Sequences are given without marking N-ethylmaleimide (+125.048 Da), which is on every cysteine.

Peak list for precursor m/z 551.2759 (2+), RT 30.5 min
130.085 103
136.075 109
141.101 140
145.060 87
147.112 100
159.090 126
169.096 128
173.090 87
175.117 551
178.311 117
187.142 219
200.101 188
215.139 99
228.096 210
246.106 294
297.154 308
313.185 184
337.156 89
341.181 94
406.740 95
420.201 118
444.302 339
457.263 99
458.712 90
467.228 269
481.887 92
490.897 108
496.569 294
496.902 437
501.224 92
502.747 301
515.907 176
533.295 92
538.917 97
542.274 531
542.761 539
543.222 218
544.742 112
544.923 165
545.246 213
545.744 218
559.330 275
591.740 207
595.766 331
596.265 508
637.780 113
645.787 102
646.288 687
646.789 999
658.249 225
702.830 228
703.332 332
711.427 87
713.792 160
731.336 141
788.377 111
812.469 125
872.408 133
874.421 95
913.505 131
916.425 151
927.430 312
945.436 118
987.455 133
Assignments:
* 141.10 = a2
* 169.10 = b2
* 175.12 = y1
* 297.15 = b3
* 444.30 = y3
* 458.71 = y7-17^2
* 467.23 = y7^2
* 502.75 = y8^2
* 542.27 = precursor-18^2
* 542.76 = precursor-17^2
* 543.22 = b5
* 559.33 = y4
* 658.25 = b6
* 788.38 = y6-17
* 916.43 = y7-17
* 927.43 = b8
* 987.46 = y8-17
First choice: PAQMDDLRR
How sure: confident
Next best: none close
Intensity explained: 34%; Cleavages seen: 6 of 8; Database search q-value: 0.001; Measured neutral mass: 1100.537 Da; Specificity: one end was not made by the enzyme; Residues whose order the peaks leave open: M4-D5, L7-R8

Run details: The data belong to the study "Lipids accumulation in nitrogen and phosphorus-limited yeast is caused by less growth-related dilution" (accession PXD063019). The study's record names Yarrowia lipolytica and Rhodotorula toruloides. The sample: strain: IFO0880; material: cells; method: label-free data-dependent acquisition, Orbitrap Fusion Lumos. Digestion of the proteins employed trypsin. Fragmented using HCD.